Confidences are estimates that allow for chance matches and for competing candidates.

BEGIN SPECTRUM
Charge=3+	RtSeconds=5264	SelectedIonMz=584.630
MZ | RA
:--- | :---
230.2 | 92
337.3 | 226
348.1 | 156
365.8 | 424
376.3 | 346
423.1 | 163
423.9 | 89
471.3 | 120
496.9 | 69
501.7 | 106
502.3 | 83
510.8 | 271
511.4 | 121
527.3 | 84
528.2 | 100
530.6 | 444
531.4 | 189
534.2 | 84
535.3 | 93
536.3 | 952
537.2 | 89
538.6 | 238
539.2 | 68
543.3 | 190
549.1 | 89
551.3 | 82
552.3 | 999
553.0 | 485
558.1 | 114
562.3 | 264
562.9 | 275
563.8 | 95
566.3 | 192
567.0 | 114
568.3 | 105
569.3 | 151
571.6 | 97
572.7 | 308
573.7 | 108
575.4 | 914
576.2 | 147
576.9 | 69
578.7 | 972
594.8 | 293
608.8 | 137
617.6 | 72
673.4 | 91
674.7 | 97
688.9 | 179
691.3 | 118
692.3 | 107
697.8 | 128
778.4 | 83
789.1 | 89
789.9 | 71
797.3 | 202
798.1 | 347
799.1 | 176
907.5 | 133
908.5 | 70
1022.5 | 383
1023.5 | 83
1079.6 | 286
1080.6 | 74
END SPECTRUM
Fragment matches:
- y4^2+, 365.8
- y1, 376.3
- y5^2+, 423.1
- b2, 471.3
- b3, 528.2
- y2, 536.3
- y2 iso1, 537.2
- prec-H2O^3+, 578.7
- b9^2+, 608.8
- y3, 673.4
- b10^2+ or y10-H2O^2+, 688.9
- b4, 691.3
- y10^2+, 697.8
- b5, 778.4
- b6, 907.5
- b6 iso1, 908.5
- b7, 1022.5
- b7 iso1, 1023.5
- b8, 1079.6
- b8 iso1, 1080.6
First choice: [TMT6plex]-QLGYSEDGHC[Carbamidomethyl]K[TMT6plex] - confident
Matched intensity: 36%
Cleavages seen: 10 of 10
Measured neutral mass: 1750.868 Da
Stretches of unproven order: none

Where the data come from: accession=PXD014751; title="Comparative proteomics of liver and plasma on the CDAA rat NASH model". Organism: Rattus norvegicus. The sample: strain: Han Wistar (RjHan:WI); time: 12 weeks on diet; diet: CDAA and CSAA animals mixed in one TMT plex. The proteins underwent trypsin digestion. How were the spectra acquired? On Orbitrap Fusion Lumos, using CID. Low-resolution MS/MS; allow 0.5 m/z on fragment masses.